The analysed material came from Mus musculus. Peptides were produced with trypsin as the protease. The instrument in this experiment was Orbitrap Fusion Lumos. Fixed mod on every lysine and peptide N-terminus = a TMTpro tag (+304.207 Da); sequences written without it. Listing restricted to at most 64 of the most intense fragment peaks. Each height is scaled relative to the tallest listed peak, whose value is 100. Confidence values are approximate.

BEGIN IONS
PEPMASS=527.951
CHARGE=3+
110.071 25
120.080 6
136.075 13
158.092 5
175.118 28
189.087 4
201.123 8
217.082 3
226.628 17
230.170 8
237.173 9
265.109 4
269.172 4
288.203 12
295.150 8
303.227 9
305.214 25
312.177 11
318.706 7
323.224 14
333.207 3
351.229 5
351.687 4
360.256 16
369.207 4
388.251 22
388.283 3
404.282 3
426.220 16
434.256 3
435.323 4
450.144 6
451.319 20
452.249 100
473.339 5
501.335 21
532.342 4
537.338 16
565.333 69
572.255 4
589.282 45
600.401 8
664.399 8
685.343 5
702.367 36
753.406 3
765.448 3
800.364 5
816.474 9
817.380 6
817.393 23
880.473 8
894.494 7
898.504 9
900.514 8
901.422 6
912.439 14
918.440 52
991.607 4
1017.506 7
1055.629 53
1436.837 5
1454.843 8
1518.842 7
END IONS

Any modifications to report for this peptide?
Affirmative: oxidation on M1.

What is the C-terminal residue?
Arginine, i.e. R.

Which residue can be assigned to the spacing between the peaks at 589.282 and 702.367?
Peak-to-peak difference 113.085; matches leucine or isoleucine (L/I), residue mass 113.084.

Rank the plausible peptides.
M[+15.9949]IVTDIYNHR
Match confidence: almost certain

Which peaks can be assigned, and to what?
y1	175.118
y2	312.177
y3	426.220
y4	589.282
y5	702.367
y5++	351.687
y6	817.393
y7	918.440
y8	1017.506
b1	452.249
b2	565.333
b3	664.399
b4	765.448
b5	880.473
y1-NH3	158.092
y4-NH3	572.255
y5-NH3	685.343
y6-NH3	800.364
b2-CH4SO	501.335
b3-CH4SO	600.401
b5-CH4SO	816.474
a2	537.338
TD-CO internal	189.087
VT internal	201.123
TD internal	217.082
H immonium	110.071
Y immonium	136.075
whole tag	305.214